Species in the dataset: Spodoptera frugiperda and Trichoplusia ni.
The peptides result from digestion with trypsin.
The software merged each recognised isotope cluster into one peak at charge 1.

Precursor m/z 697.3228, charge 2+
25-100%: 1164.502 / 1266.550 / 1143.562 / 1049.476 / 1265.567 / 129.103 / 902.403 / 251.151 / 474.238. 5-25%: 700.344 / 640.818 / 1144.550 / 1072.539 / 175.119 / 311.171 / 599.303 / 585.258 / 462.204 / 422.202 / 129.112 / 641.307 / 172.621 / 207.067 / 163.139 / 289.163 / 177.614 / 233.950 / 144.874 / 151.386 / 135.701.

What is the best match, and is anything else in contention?
KTDFSDTFYGGR (almost certain, 99%)

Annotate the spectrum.
- y(1), 175.119
- y(3), 289.163
- b(4)-H2O, 474.238
- y(5), 599.303
- y(6), 700.344
- y(8), 902.403
- y(9), 1049.476
- y(10), 1164.502
- y(11), 1265.567

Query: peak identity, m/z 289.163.
The peak at m/z 289.163 is y(3): the last 3 residues (GGR), charge 1+.

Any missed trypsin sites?
1 in total, after K1.

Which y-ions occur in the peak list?
y1, y3, y5, y6, y8, y9, y10 and y11.